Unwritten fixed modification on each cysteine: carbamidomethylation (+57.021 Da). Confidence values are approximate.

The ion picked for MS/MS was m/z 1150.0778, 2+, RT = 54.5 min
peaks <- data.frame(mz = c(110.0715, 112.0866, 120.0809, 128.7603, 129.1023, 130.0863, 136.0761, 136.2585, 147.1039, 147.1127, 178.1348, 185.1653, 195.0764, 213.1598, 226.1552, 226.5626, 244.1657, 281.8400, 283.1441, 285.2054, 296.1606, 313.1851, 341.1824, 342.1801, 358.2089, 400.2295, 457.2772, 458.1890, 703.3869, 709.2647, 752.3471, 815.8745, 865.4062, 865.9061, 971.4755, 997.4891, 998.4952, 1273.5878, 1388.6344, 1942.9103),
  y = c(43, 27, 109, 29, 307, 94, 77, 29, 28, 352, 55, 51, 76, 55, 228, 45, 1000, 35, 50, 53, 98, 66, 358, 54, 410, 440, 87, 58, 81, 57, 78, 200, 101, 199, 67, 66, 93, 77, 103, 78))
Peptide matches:
#1 RKDGVFMYFEDNAGVIVNPK (prob. 99%)
Elemental formula: C104H159N27O30S; Calculated monoisotopic mass: 2298.1467 Da
Fragment annotation: 147.11 = y1, 244.17 = y2, 358.21 = y3, 457.28 = y4, 285.21 = b2, 400.23 = b3, 703.39 = b6, 997.49 = b8, 1273.59 = b10, 1388.63 = b11, 815.87 = b14²⁺, 865.41 = b15²⁺, 971.48 = b17²⁺, 129.10 = y1-H2O, 130.09 = y1-NH3, 226.16 = y2-H2O, 341.18 = y3-NH3, 185.17 = int VI-CO, 213.16 = int VI, 342.18 = int NAGV, 112.09 = Imm-R-NH3, 120.08 = Imm-F, 136.08 = Imm-Y, 865.91 = b15²⁺ 13C

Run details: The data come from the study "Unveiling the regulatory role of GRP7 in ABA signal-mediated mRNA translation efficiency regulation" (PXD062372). Material from Arabidopsis thaliana was analysed. Anti-FLAG immunoprecipitation from three-day-old seedlings; elution in SDS buffer, Coomassie gel, in-gel DTT reduction, iodoacetamide alkylation, trypsin digestion, acetonitrile peptide extraction; nanoLC-MS/MS on Q Exactive. Experimental condition: material: seedlings, 3 days old; strain: Col-0; genotype: pACTIN2::FLAG-eL18y transgenic; extract: anti-FLAG immunoprecipitate; method: in-gel digest, nanoLC-MS/MS Q Exactive. The digestion used trypsin. The method of fragmentation was HCD.